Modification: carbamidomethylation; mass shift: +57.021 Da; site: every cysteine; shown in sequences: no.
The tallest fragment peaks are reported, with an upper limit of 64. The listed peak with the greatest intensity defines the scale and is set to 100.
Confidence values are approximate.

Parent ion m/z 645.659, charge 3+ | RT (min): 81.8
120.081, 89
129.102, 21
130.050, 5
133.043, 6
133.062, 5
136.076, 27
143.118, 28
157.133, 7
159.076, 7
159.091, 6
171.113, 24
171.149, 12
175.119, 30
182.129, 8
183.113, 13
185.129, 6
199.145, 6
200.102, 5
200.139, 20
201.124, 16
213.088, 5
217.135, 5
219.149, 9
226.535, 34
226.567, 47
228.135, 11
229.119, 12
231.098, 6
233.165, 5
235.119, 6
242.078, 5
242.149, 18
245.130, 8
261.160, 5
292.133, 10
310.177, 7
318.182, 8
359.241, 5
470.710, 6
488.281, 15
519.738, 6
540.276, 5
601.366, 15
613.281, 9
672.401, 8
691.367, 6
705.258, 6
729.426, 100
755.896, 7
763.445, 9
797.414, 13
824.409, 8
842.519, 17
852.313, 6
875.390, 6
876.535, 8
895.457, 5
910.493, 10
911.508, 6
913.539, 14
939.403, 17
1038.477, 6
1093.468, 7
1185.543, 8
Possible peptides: {"AVFAQNDEM(+15.99)ALGAIEAIR": 0.99}
Mods: oxidation on M9
Molecular formula: C83H135N23O28S
Theoretical neutral mass: 1933.9568 Da
Matched intensity: 46%
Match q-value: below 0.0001
Precursor neutral mass: 1933.955 Da
Specificity: one end was not made by the enzyme
What each peak is: 120.081 = immonium F, 143.118 = a2, 157.133 = int(AL-CO), 171.113 = b2, 175.119 = y1, 185.129 = int(AL), 200.102 = int(AQ), 242.149 = int(ALG), 318.182 = b3, 359.241 = y3, 488.281 = y4, 601.366 = y5, 672.401 = y6, 729.426 = y7, 842.519 = y8, 875.390 = b8, 913.539 = y9, 1093.468 = b10

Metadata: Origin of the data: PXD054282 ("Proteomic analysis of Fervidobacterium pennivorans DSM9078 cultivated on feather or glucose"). Derived from Fervidobacterium pennivorans DSM 9078. Conditions of this sample: strain: DSM 9078; genome: CP003260. Digestion was done with trypsin. Analysis was carried out on Orbitrap Exploris 480.